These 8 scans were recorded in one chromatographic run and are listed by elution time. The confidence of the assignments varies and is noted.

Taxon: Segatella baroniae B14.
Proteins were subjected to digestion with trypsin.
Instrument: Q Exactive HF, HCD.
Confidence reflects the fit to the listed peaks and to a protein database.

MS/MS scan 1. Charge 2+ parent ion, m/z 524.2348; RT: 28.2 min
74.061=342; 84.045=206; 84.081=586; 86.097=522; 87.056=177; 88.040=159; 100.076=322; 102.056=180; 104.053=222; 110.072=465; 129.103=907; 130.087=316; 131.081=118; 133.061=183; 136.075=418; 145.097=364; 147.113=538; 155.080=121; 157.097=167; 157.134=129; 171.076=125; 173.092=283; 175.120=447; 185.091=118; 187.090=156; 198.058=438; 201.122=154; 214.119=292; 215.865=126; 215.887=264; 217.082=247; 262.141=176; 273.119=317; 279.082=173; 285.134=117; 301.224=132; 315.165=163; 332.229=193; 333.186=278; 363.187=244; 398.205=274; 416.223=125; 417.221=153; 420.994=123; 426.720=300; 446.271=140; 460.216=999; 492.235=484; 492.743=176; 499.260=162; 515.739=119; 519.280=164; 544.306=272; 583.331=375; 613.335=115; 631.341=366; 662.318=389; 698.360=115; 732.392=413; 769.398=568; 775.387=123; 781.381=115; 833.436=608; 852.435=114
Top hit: M[Oxidation]MADHIGTR (low); alternatively MM[Oxidation]ADHIGTR (very low)
Protein: non-reducing end alpha-L-arabinofuranosidase (PBR_0794, D8E0G9)
What each peak is for the leading candidate: immonium T = 74.061, immonium L/I = 86.097, immonium D = 88.040, immonium M = 104.053, immonium H = 110.072, y1 = 175.120, b2 = 279.082, y3 = 333.186, y4 = 446.271, y5 = 583.331, y6 = 698.360, y7 = 769.398

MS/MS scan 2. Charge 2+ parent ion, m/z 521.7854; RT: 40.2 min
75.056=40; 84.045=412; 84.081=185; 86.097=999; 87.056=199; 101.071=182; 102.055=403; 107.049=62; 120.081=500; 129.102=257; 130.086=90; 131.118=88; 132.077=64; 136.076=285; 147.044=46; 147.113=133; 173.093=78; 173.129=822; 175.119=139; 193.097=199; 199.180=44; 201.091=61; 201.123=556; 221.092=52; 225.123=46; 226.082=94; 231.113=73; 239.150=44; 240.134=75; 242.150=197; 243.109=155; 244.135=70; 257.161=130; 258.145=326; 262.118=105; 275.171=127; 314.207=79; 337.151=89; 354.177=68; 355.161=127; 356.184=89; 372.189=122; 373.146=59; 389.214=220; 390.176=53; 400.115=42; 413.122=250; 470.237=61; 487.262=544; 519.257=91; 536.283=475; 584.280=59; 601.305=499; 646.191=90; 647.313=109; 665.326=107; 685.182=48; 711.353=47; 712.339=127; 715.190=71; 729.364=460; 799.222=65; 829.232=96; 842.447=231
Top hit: SLIQNPTNR (high)
Modified residues: none; Intensity explained: 51%; Bond coverage: 5 of 8; Protein: Uncharacterized protein (PBR_0183, D8DZX6)
What each peak is: immonium Q-NH3 = 84.045, immonium L/I = 86.097, immonium N = 87.056, immonium Q = 101.071, a2 = 173.129, y1 = 175.119, b2 = 201.123, internal IQ = 242.150, internal QN = 243.109, y4²⁺ = 244.135, b3 = 314.207, y6-H2O²⁺ = 356.184, y4-NH3 = 470.237, y4 = 487.262, y5-NH3 = 584.280, y5 = 601.305, y6-H2O = 711.353, y6-NH3 = 712.339, y6 = 729.364, y7 = 842.447

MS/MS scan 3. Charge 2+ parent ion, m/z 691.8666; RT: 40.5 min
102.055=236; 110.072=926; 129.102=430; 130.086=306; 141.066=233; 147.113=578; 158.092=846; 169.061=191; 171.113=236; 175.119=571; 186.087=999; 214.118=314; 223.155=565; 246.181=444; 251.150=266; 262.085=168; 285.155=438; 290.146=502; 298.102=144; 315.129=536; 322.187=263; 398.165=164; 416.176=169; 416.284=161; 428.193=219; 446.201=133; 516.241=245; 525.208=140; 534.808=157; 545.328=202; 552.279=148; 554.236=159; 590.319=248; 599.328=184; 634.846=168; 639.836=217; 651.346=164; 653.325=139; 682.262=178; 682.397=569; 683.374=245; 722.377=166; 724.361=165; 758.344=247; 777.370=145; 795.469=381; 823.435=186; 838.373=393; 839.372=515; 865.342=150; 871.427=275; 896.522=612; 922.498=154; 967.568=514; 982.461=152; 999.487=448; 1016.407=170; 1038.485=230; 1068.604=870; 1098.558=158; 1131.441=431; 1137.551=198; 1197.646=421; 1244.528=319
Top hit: NAETATLHEAVVK (high)
Modified residues: none; Intensity explained: 56%; Bond coverage: 11 of 12; Protein: Threonine synthase (thrC, D8DYR9)
What each peak is: immonium E = 102.055, immonium H = 110.072, y1-H2O = 129.102, y1-NH3 = 130.086, y1 = 147.113, a2 = 158.092, b2-NH3 = 169.061, internal AV = 171.113, b2 = 186.087, internal LH-CO = 223.155, y2 = 246.181, internal LH = 251.150, b3-NH3 = 298.102, b3 = 315.129, b4-H2O = 398.165, b4 = 416.176, y4 = 416.284, y10²⁺ = 534.808, y5 = 545.328, y11-H2O²⁺ = 590.319, y11²⁺ = 599.328, y12²⁺ = 634.846, y7 = 795.469, y8 = 896.522, y9 = 967.568, b10 = 1038.485, y10 = 1068.604, b11 = 1137.551, y11 = 1197.646

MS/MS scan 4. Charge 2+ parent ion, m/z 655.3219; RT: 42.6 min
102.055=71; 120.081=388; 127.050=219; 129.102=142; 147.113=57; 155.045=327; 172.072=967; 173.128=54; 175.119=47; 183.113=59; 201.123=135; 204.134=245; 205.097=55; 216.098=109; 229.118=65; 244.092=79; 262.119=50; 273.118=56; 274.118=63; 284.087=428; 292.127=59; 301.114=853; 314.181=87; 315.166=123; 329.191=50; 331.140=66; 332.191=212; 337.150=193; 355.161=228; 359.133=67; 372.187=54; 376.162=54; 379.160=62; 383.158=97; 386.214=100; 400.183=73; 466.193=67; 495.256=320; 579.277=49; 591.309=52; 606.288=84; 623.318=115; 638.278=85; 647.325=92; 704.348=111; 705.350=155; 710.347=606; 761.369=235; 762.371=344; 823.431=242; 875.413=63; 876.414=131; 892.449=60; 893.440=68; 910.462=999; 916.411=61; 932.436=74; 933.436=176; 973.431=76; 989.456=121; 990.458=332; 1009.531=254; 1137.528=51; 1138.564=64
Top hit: GNEVSLSQYQGK (high)
Modified residues: none; Intensity explained: 65%; Bond coverage: 10 of 11; Protein: Glutathione peroxidase (PBR_0431, D8DUF1)
What each peak is: immonium E = 102.055, y1-H2O = 129.102, y1 = 147.113, b2-NH3 = 155.045, b2 = 172.072, internal SL-CO = 173.128, internal SL-H2O = 183.113, internal SL = 201.123, y2 = 204.134, internal SQ = 216.098, internal EV = 229.118, internal NE = 244.092, a3 = 273.118, b3-NH3 = 284.087, internal QY = 292.127, b3 = 301.114, y3-H2O = 314.181, y3-NH3 = 315.166, y3 = 332.191, a4 = 372.187, internal SQY = 379.160, b4-NH3 = 383.158, b4 = 400.183, y4 = 495.256, y5-NH3 = 606.288, y5 = 623.318, y6 = 710.347, y7 = 823.431, y8-H2O = 892.449, y8-NH3 = 893.440, y8 = 910.462, y9 = 1009.531, y10 = 1138.564
Probably mixed in: GNFGGNGGGGFGGPR (2+), giving y1 = 175.119, y3 = 329.191, b4 = 376.162, y4 = 386.214, y7 = 647.325, y8 = 704.348, y9 = 761.369, y10 = 875.413, y11 = 932.436, y12 = 989.456

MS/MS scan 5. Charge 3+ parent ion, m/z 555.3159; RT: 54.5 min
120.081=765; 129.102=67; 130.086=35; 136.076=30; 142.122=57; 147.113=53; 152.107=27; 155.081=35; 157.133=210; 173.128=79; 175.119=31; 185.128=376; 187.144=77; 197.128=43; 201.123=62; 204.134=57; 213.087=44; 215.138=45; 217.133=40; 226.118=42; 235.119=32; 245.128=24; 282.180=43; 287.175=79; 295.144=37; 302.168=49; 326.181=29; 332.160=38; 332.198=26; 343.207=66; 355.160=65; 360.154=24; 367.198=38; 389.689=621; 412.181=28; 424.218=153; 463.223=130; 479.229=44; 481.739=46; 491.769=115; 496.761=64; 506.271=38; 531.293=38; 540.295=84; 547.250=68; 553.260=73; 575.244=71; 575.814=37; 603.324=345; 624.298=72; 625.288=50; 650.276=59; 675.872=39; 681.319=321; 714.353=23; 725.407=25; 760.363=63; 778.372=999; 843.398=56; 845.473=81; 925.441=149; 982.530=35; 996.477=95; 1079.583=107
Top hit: LTVTVAPHGAELQSIK (fairly high)
Modified residues: none; Intensity explained: 13%; Bond coverage: 7 of 15; Protein: Aldose 1-epimerase family protein (PBR_1776, D8DW65)
What each peak is: y1-H2O = 129.102, y1-NH3 = 130.086, y1 = 147.113, a2 = 187.144, b2-H2O = 197.128, b2 = 215.138, y9²⁺ = 491.769, y10-H2O²⁺ = 531.293, y10²⁺ = 540.295, y11²⁺ = 575.814, y13²⁺ = 675.872, y14²⁺ = 725.407, y8 = 845.473, y9 = 982.530, y10 = 1079.583
Probably mixed in: IAFPGAEGYGK (2+), giving b2 = 185.128, y2 = 204.134, b3 = 332.198, y3 = 367.198, y4 = 424.218, y5 = 553.260, y6 = 624.298, y7 = 681.319, y8 = 778.372, y9 = 925.441, y10 = 996.477

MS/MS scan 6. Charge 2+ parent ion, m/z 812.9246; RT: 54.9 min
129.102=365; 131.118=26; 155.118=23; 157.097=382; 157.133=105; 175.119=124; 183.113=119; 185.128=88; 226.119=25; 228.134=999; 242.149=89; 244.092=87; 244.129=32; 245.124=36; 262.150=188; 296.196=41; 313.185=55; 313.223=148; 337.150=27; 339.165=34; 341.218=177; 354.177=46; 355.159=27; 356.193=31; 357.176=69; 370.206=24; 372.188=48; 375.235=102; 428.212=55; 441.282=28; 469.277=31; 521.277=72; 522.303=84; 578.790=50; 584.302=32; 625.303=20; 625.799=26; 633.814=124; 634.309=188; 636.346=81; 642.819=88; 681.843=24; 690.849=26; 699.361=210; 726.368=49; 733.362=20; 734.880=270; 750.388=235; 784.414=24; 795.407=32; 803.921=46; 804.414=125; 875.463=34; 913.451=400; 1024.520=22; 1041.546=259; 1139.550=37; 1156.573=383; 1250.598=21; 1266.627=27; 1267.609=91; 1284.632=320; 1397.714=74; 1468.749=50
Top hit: GVALQDKYNNFISR (high)
Modified residues: none; Intensity explained: 92%; Bond coverage: 13 of 13; Protein: Putative lipoprotein (PBR_1964, D8DWD4)
What each peak is: a2 = 129.102, b2 = 157.097, internal AL-CO = 157.133, y1 = 175.119, internal AL = 185.128, b3 = 228.134, internal LQ = 242.149, internal QD = 244.092, internal DK = 244.129, y2-NH3 = 245.124, y2 = 262.150, internal ALQ = 313.185, a4 = 313.223, b4 = 341.218, internal LQD = 357.176, internal QDK = 372.188, y3 = 375.235, internal ALQD = 428.212, a5 = 441.282, b5 = 469.277, y8²⁺ = 521.277, y4 = 522.303, y9²⁺ = 578.790, b6 = 584.302, y10-H2O²⁺ = 633.814, y10-NH3²⁺ = 634.309, y5 = 636.346, y10²⁺ = 642.819, y11-NH3²⁺ = 690.849, y11²⁺ = 699.361, y12-NH3²⁺ = 726.368, y6-NH3 = 733.362, y12²⁺ = 734.880, y6 = 750.388, y13²⁺ = 784.414, p-H2O²⁺ = 803.921, p-NH3²⁺ = 804.414, b8 = 875.463, y7 = 913.451, y8-NH3 = 1024.520, y8 = 1041.546, y9-NH3 = 1139.550, y9 = 1156.573, y10-H2O = 1266.627, y10-NH3 = 1267.609, y10 = 1284.632, y11 = 1397.714, y12 = 1468.749

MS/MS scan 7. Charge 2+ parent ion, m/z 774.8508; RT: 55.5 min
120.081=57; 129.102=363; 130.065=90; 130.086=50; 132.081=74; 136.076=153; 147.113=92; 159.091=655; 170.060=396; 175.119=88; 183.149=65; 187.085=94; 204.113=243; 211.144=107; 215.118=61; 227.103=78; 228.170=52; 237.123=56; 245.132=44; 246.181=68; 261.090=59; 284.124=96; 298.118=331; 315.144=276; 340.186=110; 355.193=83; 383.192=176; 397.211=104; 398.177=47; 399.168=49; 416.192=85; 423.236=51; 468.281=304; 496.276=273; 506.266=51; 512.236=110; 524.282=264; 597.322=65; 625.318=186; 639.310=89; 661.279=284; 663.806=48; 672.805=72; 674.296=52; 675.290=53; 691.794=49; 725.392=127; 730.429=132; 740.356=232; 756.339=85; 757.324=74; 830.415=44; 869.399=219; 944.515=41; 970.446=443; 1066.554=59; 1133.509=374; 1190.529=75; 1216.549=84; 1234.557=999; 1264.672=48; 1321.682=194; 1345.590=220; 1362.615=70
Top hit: WQTYTETDTFTR (high)
Modified residues: none; Intensity explained: 50%; Bond coverage: 10 of 11; Protein: Putative TonB dependent receptor (PBR_1295, D8DTP4)
What each peak is: immonium F = 120.081, immonium Y = 136.076, immonium W = 159.091, y1 = 175.119, b2-NH3 = 298.118, b2 = 315.144, b3-NH3 = 399.168, b3 = 416.192, y3 = 423.236, y4-H2O = 506.266, y4 = 524.282, y5 = 639.310, y11-H2O²⁺ = 672.805, y6 = 740.356, y7 = 869.399, y8 = 970.446, y9 = 1133.509, y10-H2O = 1216.549, y10 = 1234.557, y11-NH3 = 1345.590, y11 = 1362.615

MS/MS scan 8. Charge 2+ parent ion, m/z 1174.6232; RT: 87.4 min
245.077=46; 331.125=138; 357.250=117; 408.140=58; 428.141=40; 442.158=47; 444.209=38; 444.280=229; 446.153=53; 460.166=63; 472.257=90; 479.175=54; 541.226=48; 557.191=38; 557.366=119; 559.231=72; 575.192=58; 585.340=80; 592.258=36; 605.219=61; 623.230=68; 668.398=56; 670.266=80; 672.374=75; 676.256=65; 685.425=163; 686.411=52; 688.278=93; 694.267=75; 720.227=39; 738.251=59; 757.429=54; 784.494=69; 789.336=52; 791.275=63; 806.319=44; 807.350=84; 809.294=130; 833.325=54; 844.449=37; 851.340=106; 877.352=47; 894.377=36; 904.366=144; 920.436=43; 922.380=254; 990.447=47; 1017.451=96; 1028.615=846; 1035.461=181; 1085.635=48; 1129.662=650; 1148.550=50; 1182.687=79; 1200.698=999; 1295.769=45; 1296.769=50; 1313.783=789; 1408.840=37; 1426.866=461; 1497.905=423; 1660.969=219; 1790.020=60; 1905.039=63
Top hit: LDSGADEYALLATPFVQISPIK (high)
Modified residues: none; Intensity explained: 83%; Bond coverage: 14 of 21; Protein: TonB-dependent receptor (PBR_0283, D8DV04)
What each peak is: internal DE = 245.077, internal DSGA = 331.125, y3 = 357.250, internal DEY = 408.140, b5 = 444.209, y4 = 444.280, internal PFVQ = 472.257, internal ADEY = 479.175, b6-H2O = 541.226, y5 = 557.366, b6 = 559.231, internal PFVQI = 585.340, y6-NH3 = 668.398, b7-H2O = 670.266, internal PFVQIS = 672.374, y6 = 685.425, b7 = 688.278, y7 = 784.494, b8-H2O = 833.325, b8 = 851.340, b9-H2O = 904.366, b9 = 922.380, b10-H2O = 1017.451, y9 = 1028.615, b10 = 1035.461, y10 = 1129.662, b11 = 1148.550, y11-H2O = 1182.687, y11 = 1200.698, y12-H2O = 1295.769, y12-H2O M+1 = 1296.769, y12 = 1313.783, y13 = 1426.866, y14 = 1497.905, y15 = 1660.969, y16 = 1790.020, y17 = 1905.039